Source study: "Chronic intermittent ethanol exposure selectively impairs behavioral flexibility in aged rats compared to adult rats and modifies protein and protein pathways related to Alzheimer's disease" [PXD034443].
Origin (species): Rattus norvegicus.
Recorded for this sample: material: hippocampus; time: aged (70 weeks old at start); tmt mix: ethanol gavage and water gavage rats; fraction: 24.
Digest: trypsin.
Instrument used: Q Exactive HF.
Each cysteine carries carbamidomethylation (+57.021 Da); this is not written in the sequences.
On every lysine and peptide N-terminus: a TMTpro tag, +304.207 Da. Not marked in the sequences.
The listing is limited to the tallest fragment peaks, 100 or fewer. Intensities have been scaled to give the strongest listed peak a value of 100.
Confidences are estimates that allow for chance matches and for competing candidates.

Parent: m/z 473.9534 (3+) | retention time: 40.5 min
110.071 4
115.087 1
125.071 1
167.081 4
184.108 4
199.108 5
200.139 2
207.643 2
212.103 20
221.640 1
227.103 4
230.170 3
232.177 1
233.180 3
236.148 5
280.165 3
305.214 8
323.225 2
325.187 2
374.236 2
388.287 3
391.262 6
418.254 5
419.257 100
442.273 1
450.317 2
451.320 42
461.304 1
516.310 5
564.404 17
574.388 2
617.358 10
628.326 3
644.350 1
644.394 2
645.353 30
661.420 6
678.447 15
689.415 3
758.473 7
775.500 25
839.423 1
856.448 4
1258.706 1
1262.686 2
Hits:
* NPEPNIK	high
Formula: C51[13C]14H108N12[15N]4O18 | Matched intensity: 85% | Bond coverage: 6 of 6 | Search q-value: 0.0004 | From protein: Microtubule-associated protein 1B (Map1b, P15205) | Position in protein: 367-373 | Organism: Rattus norvegicus | Observed mass: 1418.838 Da
Annotation: 451.320 -> y_1+, 564.404 -> y_2+, 678.447 -> y_3+, 775.500 -> y_4+, 419.257 -> b_1+, 516.310 -> b_2+, 645.353 -> b_3+, 856.448 -> b_5+, 661.420 -> y_3-NH3+, 758.473 -> y_4-NH3+, 628.326 -> b_3-NH3+, 839.423 -> b_5-NH3+, 391.262 -> a_1+, 617.358 -> a_3+, 184.108 -> int PN-CO, 199.108 -> int PE-CO, 212.103 -> int PN, 227.103 -> int PE, 325.187 -> int PNI, 305.214 -> cleaved tag